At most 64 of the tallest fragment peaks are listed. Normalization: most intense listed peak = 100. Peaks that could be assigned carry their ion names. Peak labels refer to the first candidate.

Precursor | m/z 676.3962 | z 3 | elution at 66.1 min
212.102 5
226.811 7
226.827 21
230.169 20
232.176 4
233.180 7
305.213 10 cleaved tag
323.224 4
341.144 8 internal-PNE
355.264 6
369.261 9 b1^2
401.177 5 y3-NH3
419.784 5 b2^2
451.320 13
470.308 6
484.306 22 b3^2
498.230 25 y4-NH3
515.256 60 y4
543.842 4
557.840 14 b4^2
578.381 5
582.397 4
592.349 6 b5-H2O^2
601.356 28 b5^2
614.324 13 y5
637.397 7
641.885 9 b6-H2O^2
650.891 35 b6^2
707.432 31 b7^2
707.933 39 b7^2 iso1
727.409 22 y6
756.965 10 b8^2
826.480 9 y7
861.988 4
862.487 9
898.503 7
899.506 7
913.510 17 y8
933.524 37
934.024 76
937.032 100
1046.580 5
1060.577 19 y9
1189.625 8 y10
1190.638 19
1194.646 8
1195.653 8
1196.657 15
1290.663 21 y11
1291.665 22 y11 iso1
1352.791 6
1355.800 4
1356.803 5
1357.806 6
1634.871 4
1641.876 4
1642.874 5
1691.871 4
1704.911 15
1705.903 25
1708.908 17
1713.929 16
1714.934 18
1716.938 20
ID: (tmtpro)-K(tmtpro)TEFSVLVPNER
Probability correct: 99%
PTMs: a TMTpro tag on the N-terminus and a TMTpro tag on K1; Mass error: -2.0 ppm; Matched intensity: 44%; Bond coverage: 8 of 11; Source protein: Hydroxymethylglutaryl-CoA lyase (mvaB, Q6MHG9); Location: 79-90; Neutral mass: 2026.167 Da; Residues the ladder does not order: P9-R12

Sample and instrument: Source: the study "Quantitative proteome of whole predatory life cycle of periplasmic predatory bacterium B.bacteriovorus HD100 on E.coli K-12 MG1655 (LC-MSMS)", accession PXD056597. The sample was sourced from Bdellovibrio bacteriovorus HD100. Sample conditions: strain: HD100 and K-12 MG1655; material: cell pellet; genotype: wild type; medium: Ca/HEPES buffer. enzyme=trypsin. The mass spectrometer used for acquisition was Orbitrap Fusion Lumos.